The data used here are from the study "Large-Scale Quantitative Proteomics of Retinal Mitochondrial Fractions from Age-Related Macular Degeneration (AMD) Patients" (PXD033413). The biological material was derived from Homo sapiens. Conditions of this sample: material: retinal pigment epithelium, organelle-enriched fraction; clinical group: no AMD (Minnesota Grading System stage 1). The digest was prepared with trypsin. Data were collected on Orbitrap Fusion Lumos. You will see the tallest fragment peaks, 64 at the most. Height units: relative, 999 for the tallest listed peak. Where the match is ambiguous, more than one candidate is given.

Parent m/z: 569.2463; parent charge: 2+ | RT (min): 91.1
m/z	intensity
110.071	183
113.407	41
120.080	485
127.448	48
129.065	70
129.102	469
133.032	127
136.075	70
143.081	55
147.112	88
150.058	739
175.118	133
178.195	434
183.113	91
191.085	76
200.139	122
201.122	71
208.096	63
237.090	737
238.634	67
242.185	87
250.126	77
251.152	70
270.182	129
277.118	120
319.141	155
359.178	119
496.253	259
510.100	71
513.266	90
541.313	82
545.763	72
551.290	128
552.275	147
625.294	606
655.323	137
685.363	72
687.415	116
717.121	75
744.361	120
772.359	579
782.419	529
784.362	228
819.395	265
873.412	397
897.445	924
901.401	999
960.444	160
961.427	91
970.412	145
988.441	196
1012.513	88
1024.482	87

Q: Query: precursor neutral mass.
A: Neutral mass = 2 × (m/z − 1.00728) = 1136.478 Da.

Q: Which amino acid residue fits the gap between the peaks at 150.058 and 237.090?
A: The observed gap, 87.032, agrees with the residue mass of serine (S), 87.032.

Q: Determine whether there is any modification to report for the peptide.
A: Yes, it bears cyclisation to pyroglutamate on the N-terminus.

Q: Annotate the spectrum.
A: 150.058 is y1, 237.090 is y2, 496.253 is b4, 625.294 is b5, 772.359 is b6, 901.401 is b7, 988.441 is b8, 250.126 is b2-H2O, 744.361 is a6, 873.412 is a7, 960.444 is a8, 277.118 is int. EF, 120.080 is imm. F

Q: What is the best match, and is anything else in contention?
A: (-17.03)-QRIDEFESM (99%)

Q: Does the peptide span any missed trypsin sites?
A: Count: 1. Location: after R2.

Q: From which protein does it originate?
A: Ermin (ERMN, Q8TAM6), residues 273 to 281 (shared; other genes: 1).

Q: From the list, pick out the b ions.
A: b4, b5, b6, b7 and b8.

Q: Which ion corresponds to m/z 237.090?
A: The ion at m/z 237.090 is y2, corresponding to the last 2 residues (SM), charge 1+.